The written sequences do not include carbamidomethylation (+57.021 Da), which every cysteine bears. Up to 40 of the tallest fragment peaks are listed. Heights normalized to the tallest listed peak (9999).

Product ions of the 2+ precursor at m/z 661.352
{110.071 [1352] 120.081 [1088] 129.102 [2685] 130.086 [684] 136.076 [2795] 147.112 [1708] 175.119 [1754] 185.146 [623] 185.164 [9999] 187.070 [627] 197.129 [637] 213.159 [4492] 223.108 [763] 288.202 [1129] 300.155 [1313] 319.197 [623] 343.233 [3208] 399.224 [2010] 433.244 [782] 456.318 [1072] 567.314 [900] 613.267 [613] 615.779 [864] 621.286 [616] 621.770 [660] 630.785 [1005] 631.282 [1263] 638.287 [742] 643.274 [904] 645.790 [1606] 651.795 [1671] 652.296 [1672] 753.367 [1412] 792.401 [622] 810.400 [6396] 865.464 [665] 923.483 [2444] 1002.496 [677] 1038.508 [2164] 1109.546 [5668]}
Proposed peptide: VIADIGGETFTAK
Confidence: 0.99
Next best: n/a
Chemical formula: C59H96N14O20
Intensity explained: 60%
Bonds covered: 7 of 12
Taxon: Bacillus atrophaeus
Marked peaks: 185.164 is a2, 810.400 is y8, 1109.546 is y11, 213.159 is b2, 129.102 is y1-H2O, 923.483 is y9, 1038.508 is y10, 399.224 is b4, 147.112 is y1, 300.155 is int. IAD, 120.081 is imm(F), 567.314 is y5, 130.086 is y1-NH3, 187.070 is int. AD, 319.197 is y3

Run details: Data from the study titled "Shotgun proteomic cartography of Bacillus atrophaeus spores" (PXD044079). This one is from Bacillus atrophaeus ATCC 9372. Experimental condition: strain: ATCC 9372; material: spores; extract: SDS-PAGE single band, trypsin digest. Proteolytic enzyme: trypsin. Instrument = Q Exactive HF.